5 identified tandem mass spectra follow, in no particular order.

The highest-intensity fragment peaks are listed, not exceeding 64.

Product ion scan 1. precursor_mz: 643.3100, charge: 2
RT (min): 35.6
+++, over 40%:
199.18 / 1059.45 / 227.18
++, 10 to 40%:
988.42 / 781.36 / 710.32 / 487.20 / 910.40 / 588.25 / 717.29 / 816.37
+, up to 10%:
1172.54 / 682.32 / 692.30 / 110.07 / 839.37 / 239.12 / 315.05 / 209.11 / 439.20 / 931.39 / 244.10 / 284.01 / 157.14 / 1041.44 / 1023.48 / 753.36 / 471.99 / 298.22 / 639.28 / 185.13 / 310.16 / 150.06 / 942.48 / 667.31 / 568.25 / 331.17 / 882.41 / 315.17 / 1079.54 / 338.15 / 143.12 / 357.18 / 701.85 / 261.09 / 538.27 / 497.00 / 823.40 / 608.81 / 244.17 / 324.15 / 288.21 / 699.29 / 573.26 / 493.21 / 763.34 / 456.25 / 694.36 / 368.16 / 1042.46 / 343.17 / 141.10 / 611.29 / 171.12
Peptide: ILAGDVETHAEM (very high, 99%)
Assigned peaks: 110.07 immonium H, 150.06 y1, 157.14 internal LA-CO, 185.13 internal LA, 199.18 a2, 209.11 internal HA, 227.18 b2, 239.12 internal TH, 244.10 internal AGD, 261.09 y2-H2O, 298.22 b3, 310.16 internal THA, 338.15 internal HAE, 343.17 internal AGDV, 357.18 internal LAGD, 368.16 internal ETH, 439.20 internal ETHA, 487.20 y4, 588.25 y5, 699.29 y6-H2O, 717.29 y6, 816.37 y7, 931.39 y8, 988.42 y9, 1041.44 y10-H2O, 1059.45 y10, 1172.54 y11

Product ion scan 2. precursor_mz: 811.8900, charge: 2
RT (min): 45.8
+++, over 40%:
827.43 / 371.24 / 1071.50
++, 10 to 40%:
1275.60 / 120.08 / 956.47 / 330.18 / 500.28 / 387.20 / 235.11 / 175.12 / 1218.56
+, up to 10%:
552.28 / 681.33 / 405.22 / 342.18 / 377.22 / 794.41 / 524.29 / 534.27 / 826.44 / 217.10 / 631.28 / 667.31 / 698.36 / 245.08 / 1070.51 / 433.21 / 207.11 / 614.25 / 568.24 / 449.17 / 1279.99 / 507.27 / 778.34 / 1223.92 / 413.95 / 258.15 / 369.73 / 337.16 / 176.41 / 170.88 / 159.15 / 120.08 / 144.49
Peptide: FSLGFDEPTEQ(deam)PVR (very high, 99%)
Assigned peaks: 120.08 immonium F, 175.12 y1, 207.11 a2, 217.10 b2-H2O, 235.11 b2, 245.08 internal DE, 258.15 internal SLG, 330.18 b3-H2O, 371.24 y3, 377.22 a4, 387.20 b4-H2O, 405.22 b4, 433.21 internal LGFD, 449.17 internal GFDE, 500.28 y4, 524.29 a5, 552.28 b5, 667.31 b6, 778.34 b7-H2O, 827.43 y7, 956.47 y8, 1071.50 y9, 1218.56 y10, 1275.60 y11

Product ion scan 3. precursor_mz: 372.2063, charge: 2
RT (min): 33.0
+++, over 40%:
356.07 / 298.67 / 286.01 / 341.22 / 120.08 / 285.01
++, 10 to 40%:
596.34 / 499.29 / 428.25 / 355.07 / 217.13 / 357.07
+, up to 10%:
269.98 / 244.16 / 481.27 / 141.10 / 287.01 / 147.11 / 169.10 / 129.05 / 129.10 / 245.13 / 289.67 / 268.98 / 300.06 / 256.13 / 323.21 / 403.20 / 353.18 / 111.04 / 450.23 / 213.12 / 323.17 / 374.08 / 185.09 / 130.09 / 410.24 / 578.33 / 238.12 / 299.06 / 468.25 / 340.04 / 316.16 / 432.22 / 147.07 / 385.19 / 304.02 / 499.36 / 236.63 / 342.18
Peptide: FPASPPK (very high, 99%)
Assigned peaks: 120.08 immonium F, 129.10 y1-H2O, 130.09 y1-NH3, 141.10 internal PA-CO, 147.11 y1, 169.10 internal PA, 185.09 internal SP, 217.13 a2, 238.12 internal PAS-H2O, 244.16 y2, 245.13 b2, 256.13 internal PAS, 289.67 y6-H2O++, 298.67 y6++, 316.16 b3, 323.21 y3-H2O, 341.22 y3, 353.18 internal PASP, 385.19 b4-H2O, 403.20 b4, 410.24 y4-H2O, 428.25 y4, 450.23 internal PASPP, 481.27 y5-H2O, 499.29 y5, 578.33 y6-H2O, 596.34 y6

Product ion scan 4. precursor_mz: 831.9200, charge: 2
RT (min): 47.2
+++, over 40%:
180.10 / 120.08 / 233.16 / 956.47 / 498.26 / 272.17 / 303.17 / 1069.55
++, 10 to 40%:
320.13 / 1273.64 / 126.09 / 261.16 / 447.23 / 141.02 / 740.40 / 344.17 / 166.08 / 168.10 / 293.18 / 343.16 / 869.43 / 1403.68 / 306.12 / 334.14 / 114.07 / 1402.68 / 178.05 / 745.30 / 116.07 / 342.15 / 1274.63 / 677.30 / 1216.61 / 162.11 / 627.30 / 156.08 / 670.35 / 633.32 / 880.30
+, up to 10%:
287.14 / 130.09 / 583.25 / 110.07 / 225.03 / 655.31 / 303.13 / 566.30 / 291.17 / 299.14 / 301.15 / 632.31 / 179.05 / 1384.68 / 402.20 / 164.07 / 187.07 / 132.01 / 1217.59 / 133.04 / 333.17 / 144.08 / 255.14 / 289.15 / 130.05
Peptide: FLEGFLSELEPEPR (very high, 99%)
Assigned peaks: 120.08 immonium F, 187.07 internal EG, 233.16 a2, 255.14 y2-NH3, 261.16 b2, 272.17 y2, 334.14 internal EGF, 447.23 b4, 498.26 y4, 627.30 y5, 740.40 y6, 869.43 y7, 956.47 y8, 1069.55 y9, 1216.61 y10, 1273.64 y11, 1384.68 y12-H2O, 1402.68 y12, 1403.68 y12 iso1

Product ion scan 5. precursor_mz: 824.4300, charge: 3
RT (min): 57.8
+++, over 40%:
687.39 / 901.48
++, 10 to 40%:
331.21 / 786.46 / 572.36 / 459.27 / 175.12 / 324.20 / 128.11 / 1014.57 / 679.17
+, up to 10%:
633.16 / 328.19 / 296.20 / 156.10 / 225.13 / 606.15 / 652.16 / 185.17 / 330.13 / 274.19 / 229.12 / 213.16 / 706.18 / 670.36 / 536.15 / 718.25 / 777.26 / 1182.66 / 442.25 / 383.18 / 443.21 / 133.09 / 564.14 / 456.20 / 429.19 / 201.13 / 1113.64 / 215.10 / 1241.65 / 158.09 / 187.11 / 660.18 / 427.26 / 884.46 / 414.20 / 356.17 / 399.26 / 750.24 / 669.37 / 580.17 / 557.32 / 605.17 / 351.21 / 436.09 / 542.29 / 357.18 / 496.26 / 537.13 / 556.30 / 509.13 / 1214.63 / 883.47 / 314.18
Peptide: AVQAVQAM(ox)NRIC(cam)VLDVDLQGVR (high, 90%)
Assigned peaks: 158.09 y1-NH3, 175.12 y1, 185.17 internal VL-CO, 187.11 internal DV-CO, 201.13 internal LD-CO, 213.16 internal VL, 215.10 internal DV, 229.12 internal LD, 274.19 y2, 314.18 y3-NH3, 328.19 internal VLD, 330.13 internal DVD, 331.21 y3, 357.18 internal DLQ, 414.20 internal DLQG, 427.26 internal VLDV, 442.25 y4-NH3, 459.27 y4, 572.36 y5, 669.37 y6-H2O, 670.36 y6-NH3, 687.39 y6, 786.46 y7, 883.47 y8-H2O, 884.46 y8-NH3, 901.48 y8, 1014.57 y9, 1113.64 y10

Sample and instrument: The origin of the sample is Homo sapiens. Tandem mass spectra were obtained by HCD.